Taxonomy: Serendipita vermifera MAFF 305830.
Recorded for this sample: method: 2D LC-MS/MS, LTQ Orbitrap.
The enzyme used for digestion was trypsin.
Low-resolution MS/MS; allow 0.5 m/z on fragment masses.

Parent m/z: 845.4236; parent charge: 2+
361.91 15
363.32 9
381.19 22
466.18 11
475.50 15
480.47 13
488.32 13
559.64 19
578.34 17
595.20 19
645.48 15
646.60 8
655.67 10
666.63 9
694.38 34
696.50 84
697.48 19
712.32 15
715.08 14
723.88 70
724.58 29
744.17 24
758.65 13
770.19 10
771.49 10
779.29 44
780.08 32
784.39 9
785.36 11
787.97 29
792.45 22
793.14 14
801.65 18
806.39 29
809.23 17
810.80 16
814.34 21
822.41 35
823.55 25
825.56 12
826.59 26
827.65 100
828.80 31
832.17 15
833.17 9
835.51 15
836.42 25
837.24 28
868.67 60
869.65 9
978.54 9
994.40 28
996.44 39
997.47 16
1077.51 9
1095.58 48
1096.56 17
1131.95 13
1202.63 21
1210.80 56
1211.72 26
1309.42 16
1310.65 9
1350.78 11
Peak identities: 488.32 (y4); 696.50 (y6 +HA); 868.67 (y8 +GD); 996.44 (y9 +Q); 1095.58 (y10 +V); 1210.80 (y11 +N(deam)); 655.67 (y12 2+ +V); 723.88 (y13 2+ +H); 787.97 (y14 2+ +Q); 381.19 (b3 +N(deam)QH); 595.20 (b5 +VN(deam)); 694.38 (b6 +V); 822.41 (b7 +Q); 994.40 (b9 +GD); 1202.63 (b11 +HA); 645.48 (b12 2+ +S); 978.54 (y9-H2O); 578.34 (b5-NH3); 836.42 (parent-H2O 2+); 697.48 (y6 13C); 869.65 (y8 13C); 997.47 (y9 13C); 1096.56 (y10 13C); 1211.72 (y11 13C)
Top hit: N(deam)QHVN(deam)VQGDHASIIR [medium, 65%]; or NQ(deam)HVN(deam)VQGDHASIIR [very low, 30%]
From protein: beta-glucosidase (M408DRAFT_18815, A0A0C3BQT7)
Residues: 352-366
Observed mass: 1688.833 Da